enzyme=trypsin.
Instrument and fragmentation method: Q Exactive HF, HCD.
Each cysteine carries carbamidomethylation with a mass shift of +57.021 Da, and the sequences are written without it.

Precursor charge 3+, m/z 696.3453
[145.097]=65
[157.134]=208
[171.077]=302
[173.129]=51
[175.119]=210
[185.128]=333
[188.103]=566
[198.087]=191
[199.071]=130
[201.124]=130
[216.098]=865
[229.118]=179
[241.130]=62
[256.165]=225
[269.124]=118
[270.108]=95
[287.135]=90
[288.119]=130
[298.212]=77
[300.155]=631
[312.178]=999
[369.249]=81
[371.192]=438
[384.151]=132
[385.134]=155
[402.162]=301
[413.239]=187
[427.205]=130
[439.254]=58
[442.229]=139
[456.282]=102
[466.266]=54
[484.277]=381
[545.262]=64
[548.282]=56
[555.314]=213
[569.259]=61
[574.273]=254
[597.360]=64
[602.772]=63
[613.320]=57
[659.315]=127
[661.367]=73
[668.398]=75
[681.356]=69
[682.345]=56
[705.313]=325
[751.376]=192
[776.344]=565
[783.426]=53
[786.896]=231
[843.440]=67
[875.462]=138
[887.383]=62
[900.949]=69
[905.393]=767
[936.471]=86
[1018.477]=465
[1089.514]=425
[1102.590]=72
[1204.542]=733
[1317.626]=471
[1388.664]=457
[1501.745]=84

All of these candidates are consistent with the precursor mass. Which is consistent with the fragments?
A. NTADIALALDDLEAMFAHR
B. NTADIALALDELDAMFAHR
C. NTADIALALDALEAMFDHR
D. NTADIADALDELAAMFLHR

C = NTADIALALDALEAMFDHR.

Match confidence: 0.99
Annotated peaks: internal IA-CO = 157.134, y1 = 175.119, internal IA = 185.128, a2 = 188.103, b2-H2O = 198.087, b2-NH3 = 199.071, internal DI-CO = 201.124, b2 = 216.098, internal DI = 229.118, internal ALA = 256.165, b3-H2O = 269.124, b3-NH3 = 270.108, b3 = 287.135, internal TAD = 288.119, internal IAL = 298.212, internal ADI = 300.155, y2 = 312.178, internal IALA = 369.249, internal ADIA = 371.192, b4-H2O = 384.151, b4-NH3 = 385.134, b4 = 402.162, internal DIAL = 413.239, y3 = 427.205, y9++ = 545.262, b6-NH3 = 569.259, y4 = 574.273, y10++ = 602.772, y11++ = 659.315, b7-H2O = 681.356, b7-NH3 = 682.345, y5 = 705.313, y13++ = 751.376, y6 = 776.344, y14++ = 786.896, y15++ = 843.440, y7-H2O = 887.383, y16++ = 900.949, y7 = 905.393, y17++ = 936.471, y8 = 1018.477, y9 = 1089.514, y10 = 1204.542, y11 = 1317.626, y12 = 1388.664, y13 = 1501.745